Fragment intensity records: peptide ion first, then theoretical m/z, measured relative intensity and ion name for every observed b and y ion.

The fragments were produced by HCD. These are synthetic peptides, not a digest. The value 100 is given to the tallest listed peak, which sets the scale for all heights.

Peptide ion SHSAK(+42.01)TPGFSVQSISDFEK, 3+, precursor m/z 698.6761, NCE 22
147.113 9 y1
225.098 3 b2
276.155 4 y2
327.664 4 b6^2
404.701 18 b8^2
423.224 5 y3
477.232 30 y8^2
478.235 41 b9^2
521.751 36 b10^2
526.767 17 y9^2
538.251 15 y4
553.273 35 b5
570.283 9 y10^2
571.285 28 b11^2
625.283 42 y5
635.315 30 b12^2
654.321 61 b6
678.831 24 b13^2
720.854 51 y13^2
735.373 5 b14^2
738.367 38 y6
771.378 11 y14^2
778.889 9 b15^2
808.395 24 b8
825.399 100 y7
935.465 9 y17^2
953.457 100 y8
955.463 32 b9
1042.495 26 b10
1052.526 23 y9
1139.558 35 y10
1141.564 18 b11
1269.622 4 b12
1286.626 4 y11

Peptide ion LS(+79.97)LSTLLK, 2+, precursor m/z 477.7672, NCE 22
147.113 34 y1
260.197 17 y2
281.090 55 b2
337.726 3 y6^2
373.281 8 y3
394.174 3 b3
474.329 15 y4
561.361 75 y5
674.445 93 y6
841.443 100 y7

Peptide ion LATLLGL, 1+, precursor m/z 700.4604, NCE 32
132.102 2 y1
185.128 17 b2
189.123 5 y2
286.176 100 b3
302.207 19 y3
399.260 67 b4
415.292 4 y4
512.344 10 b5
516.339 2 y5
569.366 6 b6

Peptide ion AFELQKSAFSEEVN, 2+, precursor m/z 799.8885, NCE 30
133.061 100 y1
219.113 78 b2
232.129 70 y2
348.155 84 b3
361.172 6 y3
461.239 30 b4
589.298 25 b5
619.806 9 b11^2
684.328 17 b12^2
717.393 12 b6
804.425 21 b7
875.462 28 b8
1010.479 11 y9
1022.531 42 b9
1109.563 15 b10
1138.537 8 y10
1238.605 27 b11
1367.648 51 b12

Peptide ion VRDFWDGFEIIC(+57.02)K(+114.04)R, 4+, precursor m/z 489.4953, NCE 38
175.119 20 y1
256.177 7 b2
289.147 2 y3^2
345.689 8 y4^2
352.679 6 b5^2
371.204 56 b3
402.231 1 y5^2
410.193 3 b6^2
417.257 16 y2
438.704 2 b7^2
518.272 59 b4
577.287 100 y3
690.372 91 y4
704.352 12 b5
803.456 38 y5
819.378 12 b6
876.400 20 b7
932.498 20 y6
1023.468 3 b8
1152.511 5 b9

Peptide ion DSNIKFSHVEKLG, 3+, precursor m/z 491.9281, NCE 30
189.123 23 y2
203.066 30 b2
273.168 3 y5^2
317.109 27 b3
317.218 17 y3
341.698 30 y6^2
385.214 13 y7^2
430.193 13 b4
446.261 30 y4
458.748 30 y8^2
465.227 30 b8^2
514.762 7 b9^2
522.795 100 y9^2
545.329 37 y5
579.338 43 y10^2
636.359 37 y11^2
643.330 23 b11^2
679.875 7 y12^2
682.388 10 y6
705.357 3 b6
769.420 7 y7
792.389 13 b7
916.489 13 y8
929.448 7 b8
1028.516 3 b9
1044.584 7 y9
1157.559 3 b10

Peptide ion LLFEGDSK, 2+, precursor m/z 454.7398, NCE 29
147.113 2 y1
227.175 22 b2
234.145 16 y2
341.656 3 y6^2
349.172 3 y3
374.244 1 b3
398.198 1 y7^2
406.193 21 y4
535.236 17 y5
682.304 100 y6
795.388 21 y7

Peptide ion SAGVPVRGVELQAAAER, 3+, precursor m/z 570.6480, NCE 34
159.076 10 b2
175.119 6 y1
216.098 22 b3
315.166 4 b4
375.199 2 y3
446.236 5 y4
517.273 8 y5
600.328 2 y11^2
645.331 4 y6
698.389 100 y13^2
747.923 2 y14^2
758.416 3 y7
776.434 31 y15^2
811.952 2 y16^2
887.458 2 y8
952.521 3 b10
1043.548 3 y10
1065.605 1 b11